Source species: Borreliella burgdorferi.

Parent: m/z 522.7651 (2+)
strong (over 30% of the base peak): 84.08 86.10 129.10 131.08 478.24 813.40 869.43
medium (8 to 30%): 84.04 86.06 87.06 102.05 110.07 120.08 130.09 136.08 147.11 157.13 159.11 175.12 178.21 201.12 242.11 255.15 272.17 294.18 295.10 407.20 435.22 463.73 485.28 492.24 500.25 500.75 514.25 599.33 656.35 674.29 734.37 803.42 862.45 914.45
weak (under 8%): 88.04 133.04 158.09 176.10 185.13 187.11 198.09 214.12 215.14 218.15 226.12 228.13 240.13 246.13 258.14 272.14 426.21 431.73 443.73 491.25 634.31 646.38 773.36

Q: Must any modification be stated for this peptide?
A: Yes. To be listed: phosphorylation on Y5.

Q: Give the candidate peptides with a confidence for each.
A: TRINY(ph)VAK [high]

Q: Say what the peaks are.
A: y1-18 at 129.10, imm K-17 at 84.08, imm L/I at 86.10, y1 at 147.11, imm Y at 136.08, y1-17 at 130.09, parent-17(2+) at 514.25, y7-17(2+) at 463.73, y2-17 at 201.12, b4 at 485.28, y5 at 674.29, imm N at 87.06, y2 at 218.15